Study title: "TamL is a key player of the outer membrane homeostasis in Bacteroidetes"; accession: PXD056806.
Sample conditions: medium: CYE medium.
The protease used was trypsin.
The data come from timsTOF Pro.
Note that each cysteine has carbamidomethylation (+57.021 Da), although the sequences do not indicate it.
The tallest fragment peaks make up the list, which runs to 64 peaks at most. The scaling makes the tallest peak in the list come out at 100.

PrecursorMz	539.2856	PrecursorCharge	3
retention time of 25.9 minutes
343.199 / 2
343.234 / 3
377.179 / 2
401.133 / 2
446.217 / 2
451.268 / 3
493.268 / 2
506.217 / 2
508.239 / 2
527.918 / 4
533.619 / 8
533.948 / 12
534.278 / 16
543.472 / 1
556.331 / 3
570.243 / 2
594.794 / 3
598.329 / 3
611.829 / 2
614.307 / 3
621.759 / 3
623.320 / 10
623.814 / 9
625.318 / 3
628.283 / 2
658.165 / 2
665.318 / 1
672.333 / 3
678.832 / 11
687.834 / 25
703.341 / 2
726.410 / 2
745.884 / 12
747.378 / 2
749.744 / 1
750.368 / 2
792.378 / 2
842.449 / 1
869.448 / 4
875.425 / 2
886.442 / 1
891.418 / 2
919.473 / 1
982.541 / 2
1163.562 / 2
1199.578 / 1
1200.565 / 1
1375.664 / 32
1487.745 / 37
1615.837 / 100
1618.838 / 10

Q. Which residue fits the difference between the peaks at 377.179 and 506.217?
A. Taking the difference yields 129.038, in agreement with glutamate (E), residue mass 129.043.

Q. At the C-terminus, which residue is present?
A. Arginine (R)

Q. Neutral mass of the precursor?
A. 1614.835 Da = 3 × (m/z − 1.00728).

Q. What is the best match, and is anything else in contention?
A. KIEGIANIRDESDR
Confidence: secure, 99%

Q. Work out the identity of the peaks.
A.
343.234	a3
377.179	y3
506.217	y4
533.619	precursor-NH3+++
533.948	precursor-NH3+++ 13C
534.278	precursor-NH3+++ 13C2
594.794	y10++
611.829	b11-NH3++
614.307	y11-H2O++
623.320	y11++
678.832	y12-H2O++
687.834	y12++
726.410	b7
1487.745	y13
1615.837	precursor

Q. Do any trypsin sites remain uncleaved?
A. The chain stayed uncut after K1 and R9, which makes 2.

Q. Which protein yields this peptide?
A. DNA gyrase subunit A (gyrA, A0A1J7BSC7), residues 282 to 295.

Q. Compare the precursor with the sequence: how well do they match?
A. Computed m/z 539.2848, giving +1.5 ppm error.

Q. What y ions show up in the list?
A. y3, y4, y10, y11, y12 and y13.